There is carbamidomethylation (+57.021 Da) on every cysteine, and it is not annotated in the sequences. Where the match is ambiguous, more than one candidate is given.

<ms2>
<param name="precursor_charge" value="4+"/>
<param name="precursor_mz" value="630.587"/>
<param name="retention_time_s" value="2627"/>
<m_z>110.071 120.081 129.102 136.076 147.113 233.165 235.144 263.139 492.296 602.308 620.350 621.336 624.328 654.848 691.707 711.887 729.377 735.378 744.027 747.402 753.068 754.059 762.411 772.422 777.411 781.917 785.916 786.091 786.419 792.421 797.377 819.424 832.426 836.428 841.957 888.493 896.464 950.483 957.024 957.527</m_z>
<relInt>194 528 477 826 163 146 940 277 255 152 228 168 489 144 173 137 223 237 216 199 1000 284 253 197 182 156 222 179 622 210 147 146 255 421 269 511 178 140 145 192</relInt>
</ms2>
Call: YVAICHPLRYPSIITDQFVAR (prob. 99%)
Modifications: only the fixed ones; Chemical formula: C116H179N31O30S; Backbone bonds with an ion: 10 of 20
Peak assignments: imm(H) 110.07; imm(F) 120.08; imm(Y) 136.08; a2 235.14; b2 263.14; y4 492.30; y5 620.35; b12++ 729.38; y6 735.38; y19+++ 753.07; b13++ 785.92; y20+++ 786.09; y7 836.43; y15++ 888.49; b16++ 950.48; y16++ 957.02; y16++ isotope 957.53

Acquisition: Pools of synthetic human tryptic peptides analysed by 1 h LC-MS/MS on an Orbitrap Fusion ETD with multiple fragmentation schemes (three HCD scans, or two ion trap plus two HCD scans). Sample conditions: run type: standard. Fragmentation = HCD. Source: synthetic peptides.